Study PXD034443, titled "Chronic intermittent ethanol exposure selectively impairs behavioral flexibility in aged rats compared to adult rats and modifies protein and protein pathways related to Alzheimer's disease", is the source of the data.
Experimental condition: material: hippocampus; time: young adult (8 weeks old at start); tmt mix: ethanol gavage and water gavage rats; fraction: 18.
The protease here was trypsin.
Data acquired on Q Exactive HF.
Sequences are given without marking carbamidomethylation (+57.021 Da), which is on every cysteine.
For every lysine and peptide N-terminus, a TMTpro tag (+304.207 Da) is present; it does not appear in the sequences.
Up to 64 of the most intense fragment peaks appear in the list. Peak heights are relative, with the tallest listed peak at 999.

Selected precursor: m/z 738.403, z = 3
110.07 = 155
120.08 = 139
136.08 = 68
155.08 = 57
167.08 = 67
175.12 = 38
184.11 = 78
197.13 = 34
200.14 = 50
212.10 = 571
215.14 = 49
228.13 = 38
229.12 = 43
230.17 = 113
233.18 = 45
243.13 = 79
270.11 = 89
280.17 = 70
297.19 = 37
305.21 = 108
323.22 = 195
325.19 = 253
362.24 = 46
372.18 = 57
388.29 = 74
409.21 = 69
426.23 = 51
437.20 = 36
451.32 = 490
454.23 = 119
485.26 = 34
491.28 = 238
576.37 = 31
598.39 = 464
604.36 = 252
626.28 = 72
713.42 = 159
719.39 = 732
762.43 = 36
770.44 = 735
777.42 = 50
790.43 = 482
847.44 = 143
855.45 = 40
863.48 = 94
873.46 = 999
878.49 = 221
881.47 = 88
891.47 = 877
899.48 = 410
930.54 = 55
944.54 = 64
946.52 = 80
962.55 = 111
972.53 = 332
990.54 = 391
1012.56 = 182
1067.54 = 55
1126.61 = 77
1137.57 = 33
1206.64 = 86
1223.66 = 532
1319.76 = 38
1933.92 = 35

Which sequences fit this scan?
GELDATVPNLEGDFK (prob. 99%)

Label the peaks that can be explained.
120.08 (imm F); 184.11 (internal PN-CO); 197.13 (internal VP); 200.14 (internal NL-CO); 212.10 (internal PN); 215.14 (internal EL-CO); 228.13 (internal NL); 229.12 (internal LD); 243.13 (internal EL); 305.21 (intact tag); 325.19 (internal PNL); 362.24 (b1); 451.32 (y1); 454.23 (internal PNLE); 491.28 (b2); 576.37 (a3); 598.39 (y2); 604.36 (b3); 626.28 (internal PNLEGD); 713.42 (y3); 719.39 (b4); 762.43 (a5); 770.44 (y4); 790.43 (b5); 863.48 (a6); 873.46 (b6-H2O); 881.47 (y5-H2O); 891.47 (b6); 899.48 (y5); 962.55 (a7); 972.53 (b7-H2O); 990.54 (b7); 1012.56 (y6); 1126.61 (y7); 1206.64 (y8-NH3); 1223.66 (y8)

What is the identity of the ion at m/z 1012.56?
m/z 1012.56 is identified as y6, representing the last 6 residues (LEGDFK), charge 1+.

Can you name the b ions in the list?
b1, b2, b3, b4, b5, b6 and b7.

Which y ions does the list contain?
y1, y2, y3, y4, y5, y6, y7 and y8.